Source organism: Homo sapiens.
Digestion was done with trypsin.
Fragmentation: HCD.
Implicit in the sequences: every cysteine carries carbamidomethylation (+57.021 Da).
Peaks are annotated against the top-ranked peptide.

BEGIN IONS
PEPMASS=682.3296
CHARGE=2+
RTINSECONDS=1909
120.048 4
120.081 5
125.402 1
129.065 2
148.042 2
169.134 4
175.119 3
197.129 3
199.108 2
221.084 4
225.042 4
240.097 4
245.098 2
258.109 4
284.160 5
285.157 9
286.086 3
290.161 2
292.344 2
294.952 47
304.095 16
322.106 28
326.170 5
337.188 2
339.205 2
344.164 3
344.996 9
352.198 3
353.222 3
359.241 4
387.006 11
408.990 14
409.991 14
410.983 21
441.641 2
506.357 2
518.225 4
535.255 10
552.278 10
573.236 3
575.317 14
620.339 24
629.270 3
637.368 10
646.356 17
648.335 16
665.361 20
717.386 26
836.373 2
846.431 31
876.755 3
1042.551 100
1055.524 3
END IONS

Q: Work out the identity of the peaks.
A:
mz,ion
175.12,y1
359.24,y3
575.32,y5
646.36,y6
717.39,y7
846.43,y8
1042.55,y10
322.11,b3
518.23,b5
258.11,b3-CH4SO
304.10,b3-H2O
629.27,b6-H2O
169.13,int PV-CO
197.13,int PV
326.17,int PVE
344.16,int M[Oxidation]PV

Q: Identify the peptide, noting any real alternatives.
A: SSM[Oxidation]PVEAASEALR
Match confidence: 99%
Lower-ranked matches: n/a

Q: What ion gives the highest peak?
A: The signal at m/z 1042.551 corresponds to y10, namely the last 10 residues (PVEAASEALR), charge 1+.